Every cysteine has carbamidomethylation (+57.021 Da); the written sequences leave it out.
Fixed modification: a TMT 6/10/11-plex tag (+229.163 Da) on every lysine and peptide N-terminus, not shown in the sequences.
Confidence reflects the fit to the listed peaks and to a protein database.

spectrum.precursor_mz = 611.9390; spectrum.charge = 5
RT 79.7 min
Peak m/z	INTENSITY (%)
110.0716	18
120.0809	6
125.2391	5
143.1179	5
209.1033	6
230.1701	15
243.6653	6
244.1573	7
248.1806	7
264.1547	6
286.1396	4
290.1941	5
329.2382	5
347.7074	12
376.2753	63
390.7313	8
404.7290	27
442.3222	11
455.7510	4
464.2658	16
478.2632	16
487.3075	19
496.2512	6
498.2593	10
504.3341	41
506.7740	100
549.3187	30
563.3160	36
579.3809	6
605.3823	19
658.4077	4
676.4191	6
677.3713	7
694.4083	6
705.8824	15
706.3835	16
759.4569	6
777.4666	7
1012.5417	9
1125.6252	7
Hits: {"VIHDNFGIVEGLM[Oxidation]STVHAITATQK": "very high"}
Mods: oxidation on M13; Theoretical neutral mass: 3054.6578 Da; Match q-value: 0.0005; Species: Gadus morhua
Peaks accounted for:
m/z 376.2753: y1 +K
m/z 504.3341: y2 +Q
m/z 605.3823: y3 +T
m/z 676.4191: y4 +A
m/z 777.4666: y5 +T
m/z 329.2382: b1 +V
m/z 442.3222: b2 +I
m/z 579.3809: b3 +H
m/z 290.1941: b3^2
m/z 694.4083: b4 +D
m/z 347.7074: b4^2
m/z 404.7290: b5^2 +N
m/z 478.2632: b6^2 +F
m/z 1012.5417: b7 +G
m/z 506.7740: b7^2
m/z 1125.6252: b8 +I
m/z 563.3160: b8^2
m/z 677.3713: b10^2 +VE
m/z 705.8824: b11^2 +G
m/z 487.3075: y2-NH3
m/z 244.1573: y2-NH3^2
m/z 658.4077: y4-H2O
m/z 759.4569: y5-H2O
m/z 498.2593: b7-NH3^2
m/z 209.1033: int HA
m/z 286.1396: int VEG
m/z 110.0716: Imm-H
m/z 120.0809: Imm-F
m/z 230.1701: whole tag
m/z 706.3835: b11^2 iso1

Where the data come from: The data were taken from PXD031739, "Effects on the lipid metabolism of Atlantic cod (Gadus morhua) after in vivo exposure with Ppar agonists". Sample from Gadus morhua. Sample conditions: material: liver. Digestion protease: trypsin. MS2 spectra: HCD, acquired on Q Exactive.